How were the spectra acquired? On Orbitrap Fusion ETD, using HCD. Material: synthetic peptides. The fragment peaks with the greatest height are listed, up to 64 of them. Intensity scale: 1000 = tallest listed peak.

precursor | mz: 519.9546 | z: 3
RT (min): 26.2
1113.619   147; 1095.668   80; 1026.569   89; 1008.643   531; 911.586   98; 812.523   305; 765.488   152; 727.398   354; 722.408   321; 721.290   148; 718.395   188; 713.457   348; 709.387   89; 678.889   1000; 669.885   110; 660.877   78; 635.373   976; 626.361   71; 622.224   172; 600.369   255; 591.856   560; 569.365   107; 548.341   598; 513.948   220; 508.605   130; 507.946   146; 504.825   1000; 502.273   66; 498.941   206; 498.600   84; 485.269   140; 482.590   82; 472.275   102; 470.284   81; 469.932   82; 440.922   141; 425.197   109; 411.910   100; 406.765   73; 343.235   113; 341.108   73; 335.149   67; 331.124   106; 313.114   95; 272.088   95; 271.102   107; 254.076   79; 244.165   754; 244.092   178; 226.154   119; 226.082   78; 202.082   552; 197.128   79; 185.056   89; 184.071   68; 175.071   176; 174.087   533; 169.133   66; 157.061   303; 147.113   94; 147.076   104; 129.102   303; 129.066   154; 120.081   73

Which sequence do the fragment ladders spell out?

From precursor m/z 519.9546 and charge 3+, the neutral mass comes to 1556.842 Da.

The y-ion series, read from the C-terminus, with a start of 19.018 (water plus a proton):
y1 147.113: +128.095 = K
y2 244.165: +97.052 = P
y3 343.235: +99.070 = V
y4 472.275: +129.040 = E
y5 600.369: +128.094 = K
y6 713.457: +113.088 = L/I
y7 812.523: +99.066 = V
y8 911.586: +99.063 = V
y9 1008.643: +97.057 = P
y10 1095.668: +87.025 = S
MH+ exceeds the last y ion by 462.18, corresponding to a gap that this step does not resolve

So far the sequence reads [462.18]SPVVLKEVPK, with masses in place of the unread parts. L is written for L/I.

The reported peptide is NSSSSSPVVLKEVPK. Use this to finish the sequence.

The gap of 462.18 is NSSSS, calculated 462.171.
The peptide's calculated mass is 1556.841 Da.

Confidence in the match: 0.99
Marked peaks:
129.102 y1-H2O
147.076 SS-CO internal
147.113 y1
157.061 SS-H2O internal
169.133 PV-CO internal
174.087 a2
175.071 SS internal
184.071 b2-H2O
185.056 b2-NH3
197.128 PV internal
202.082 b2
226.154 y2-H2O
244.165 y2
271.102 b3-H2O
272.088 b3-NH3
343.235 y3
406.765 y7++
472.275 y4
504.825 y9++
513.948 parent-H2O+++
548.341 y10++
591.856 y11++
600.369 y5
635.373 y12++
669.885 y13-H2O++
678.889 y13++
713.457 y6
722.408 y14++
812.523 y7
911.586 y8
1008.643 y9
1095.668 y10